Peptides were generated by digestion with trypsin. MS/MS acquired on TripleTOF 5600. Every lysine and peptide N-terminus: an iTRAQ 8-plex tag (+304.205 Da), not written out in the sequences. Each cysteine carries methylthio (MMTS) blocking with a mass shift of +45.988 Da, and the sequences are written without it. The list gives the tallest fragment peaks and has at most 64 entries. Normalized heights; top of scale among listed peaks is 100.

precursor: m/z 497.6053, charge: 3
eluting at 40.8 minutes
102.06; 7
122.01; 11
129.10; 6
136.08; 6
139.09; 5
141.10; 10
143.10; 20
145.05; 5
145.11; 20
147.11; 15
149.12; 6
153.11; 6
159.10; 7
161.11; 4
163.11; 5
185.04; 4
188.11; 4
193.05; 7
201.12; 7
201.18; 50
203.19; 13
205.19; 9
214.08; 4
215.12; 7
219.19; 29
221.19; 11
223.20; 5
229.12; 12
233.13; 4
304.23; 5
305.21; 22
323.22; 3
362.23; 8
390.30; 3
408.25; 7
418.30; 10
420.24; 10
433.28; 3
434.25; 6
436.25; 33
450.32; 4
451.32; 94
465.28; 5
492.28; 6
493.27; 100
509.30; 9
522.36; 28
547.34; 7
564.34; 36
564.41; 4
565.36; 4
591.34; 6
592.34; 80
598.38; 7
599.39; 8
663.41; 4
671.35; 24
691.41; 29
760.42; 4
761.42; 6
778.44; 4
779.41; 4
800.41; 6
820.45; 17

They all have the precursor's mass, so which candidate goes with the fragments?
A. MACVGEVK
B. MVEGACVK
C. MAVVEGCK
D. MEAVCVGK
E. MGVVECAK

Candidate E. The matched b and y ions number 2 for A, 2 for B, 2 for C, 2 for D and 8 for E.

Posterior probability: 0.99
Peak labels: 493.27 = b2; 451.32 = y1; 592.34 = b3; 564.34 = a3; 436.25 = b1; 691.41 = b4; 522.36 = y2; 671.35 = y3; 305.21 = tag ion; 820.45 = b5; 229.12 = VE internal; 201.12 = VE-CO internal; 408.25 = a1; 465.28 = a2; 663.41 = a4